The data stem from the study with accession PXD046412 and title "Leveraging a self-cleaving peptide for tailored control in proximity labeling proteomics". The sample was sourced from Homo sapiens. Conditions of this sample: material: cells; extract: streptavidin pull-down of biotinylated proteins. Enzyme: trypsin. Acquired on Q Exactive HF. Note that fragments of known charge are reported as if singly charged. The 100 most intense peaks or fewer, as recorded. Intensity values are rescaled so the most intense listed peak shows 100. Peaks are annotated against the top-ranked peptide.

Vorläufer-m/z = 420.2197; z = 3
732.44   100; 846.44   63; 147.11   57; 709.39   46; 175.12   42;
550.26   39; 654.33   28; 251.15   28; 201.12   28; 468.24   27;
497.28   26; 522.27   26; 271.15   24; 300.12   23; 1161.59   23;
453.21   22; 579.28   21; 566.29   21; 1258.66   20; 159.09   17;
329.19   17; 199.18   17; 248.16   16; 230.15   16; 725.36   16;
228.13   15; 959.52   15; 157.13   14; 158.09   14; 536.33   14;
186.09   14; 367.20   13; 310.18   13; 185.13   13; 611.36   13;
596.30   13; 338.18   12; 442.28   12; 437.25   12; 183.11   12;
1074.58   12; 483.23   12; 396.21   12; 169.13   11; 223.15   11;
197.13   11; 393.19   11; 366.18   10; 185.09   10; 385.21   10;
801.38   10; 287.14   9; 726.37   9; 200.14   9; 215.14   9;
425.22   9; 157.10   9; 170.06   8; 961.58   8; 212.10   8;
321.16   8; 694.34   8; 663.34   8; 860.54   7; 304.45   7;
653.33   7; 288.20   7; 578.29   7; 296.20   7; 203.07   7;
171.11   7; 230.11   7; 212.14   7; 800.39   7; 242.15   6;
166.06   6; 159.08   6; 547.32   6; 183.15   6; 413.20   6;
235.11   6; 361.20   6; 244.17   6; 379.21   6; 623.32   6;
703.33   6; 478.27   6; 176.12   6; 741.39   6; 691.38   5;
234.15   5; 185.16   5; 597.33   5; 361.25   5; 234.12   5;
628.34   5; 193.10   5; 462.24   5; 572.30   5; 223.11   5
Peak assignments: y1 at 147.11, y2 at 310.18, y3 at 367.20, y4 at 468.24, y5 at 596.30, y6 at 709.39, y7 at 846.44, y8 at 959.52, y10 at 1161.59, b2 at 185.09, b3 at 300.12, b4 at 413.20, b5 at 550.26, b6 at 663.34, b7++ at 396.21, y5-H2O at 578.29, y5-NH3 at 579.28, y6-H2O at 691.38, y10-H2O++ at 572.30, a2 at 157.10, a4 at 385.21, a5 at 522.27, int DLH at 366.18, int HLQ at 379.21, int SDLH at 453.21
Assignment: PSDLHLQTGYK
Confidence: secure
Calculated mass: 1257.6354 Da; Precursor error: +1.5 ppm; Cleavages seen: 10 of 10; From protein: DNA-directed RNA polymerase II subunit RPB1 (POLR2A, P24928); Species: Homo sapiens; Measured neutral mass: 1257.637 Da; Order not fixed by the main ion series: none